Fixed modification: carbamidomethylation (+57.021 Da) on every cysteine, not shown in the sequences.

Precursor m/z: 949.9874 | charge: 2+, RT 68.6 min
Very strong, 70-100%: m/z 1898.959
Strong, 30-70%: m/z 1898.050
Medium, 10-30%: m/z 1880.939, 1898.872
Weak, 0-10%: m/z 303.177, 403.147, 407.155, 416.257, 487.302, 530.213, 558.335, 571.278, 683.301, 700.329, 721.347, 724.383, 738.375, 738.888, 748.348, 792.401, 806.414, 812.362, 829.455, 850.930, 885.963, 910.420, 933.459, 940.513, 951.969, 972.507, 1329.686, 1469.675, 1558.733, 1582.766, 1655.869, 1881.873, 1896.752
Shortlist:
#1 QAQGSVEQVDEAVAALQR (prob. 0.90)
Peak annotations: 303.177 [y2]; 416.257 [y3]; 487.302 [y4]; 558.335 [y5]; 571.278 [b6]; 683.301 [b7-NH3]; 700.329 [b7]; 885.963 [y17++]; 910.420 [b9-NH3]; 972.507 [y9]; 1898.959 [precursor]

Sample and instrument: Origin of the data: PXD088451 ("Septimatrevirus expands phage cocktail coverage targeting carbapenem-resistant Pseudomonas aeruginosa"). The protein sample was treated with trypsin for digestion. Run on timsTOF HT.